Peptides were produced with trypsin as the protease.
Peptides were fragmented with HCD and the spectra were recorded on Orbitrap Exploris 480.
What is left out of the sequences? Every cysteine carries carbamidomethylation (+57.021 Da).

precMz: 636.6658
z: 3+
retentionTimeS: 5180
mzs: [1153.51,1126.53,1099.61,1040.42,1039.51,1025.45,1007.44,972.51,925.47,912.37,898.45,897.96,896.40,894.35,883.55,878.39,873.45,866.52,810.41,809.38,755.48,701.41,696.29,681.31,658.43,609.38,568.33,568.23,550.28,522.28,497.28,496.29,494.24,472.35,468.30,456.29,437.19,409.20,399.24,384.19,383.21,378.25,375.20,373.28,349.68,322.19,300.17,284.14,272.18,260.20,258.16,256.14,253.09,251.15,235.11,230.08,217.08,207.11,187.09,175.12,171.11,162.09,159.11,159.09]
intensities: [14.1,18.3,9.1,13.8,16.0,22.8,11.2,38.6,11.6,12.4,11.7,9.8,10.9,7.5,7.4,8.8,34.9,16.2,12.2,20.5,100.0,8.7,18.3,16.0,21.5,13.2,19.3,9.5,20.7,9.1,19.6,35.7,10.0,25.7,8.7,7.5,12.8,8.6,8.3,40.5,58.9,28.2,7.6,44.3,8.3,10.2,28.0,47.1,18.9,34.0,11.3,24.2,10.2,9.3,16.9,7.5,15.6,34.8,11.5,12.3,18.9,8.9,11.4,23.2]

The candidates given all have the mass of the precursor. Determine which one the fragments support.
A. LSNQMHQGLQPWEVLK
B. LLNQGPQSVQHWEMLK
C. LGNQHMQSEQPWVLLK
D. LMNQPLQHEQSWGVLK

Answer: C, LGNQHMQSEQPWVLLK. In terms of matched b and y ions, the counts are 3 for A, 2 for B, 16 for C and 2 for D.

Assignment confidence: 99%
Peak identities:
159.09  Imm-W
171.11  b2
260.20  y2
373.28  y3
378.25  y6++
383.21  internal PWV
399.24  internal WVL
437.19  internal GNQH
472.35  y4
496.29  internal PWVL
522.28  a5
550.28  b5
658.43  y5
681.31  b6
755.48  y6
809.38  b7
866.52  y7-NH3
878.39  b8-H2O
883.55  y7
896.40  b8
897.96  y15++
898.45  y15++ isotope
1007.44  b9-H2O
1025.45  b9
1099.61  y9
1153.51  b10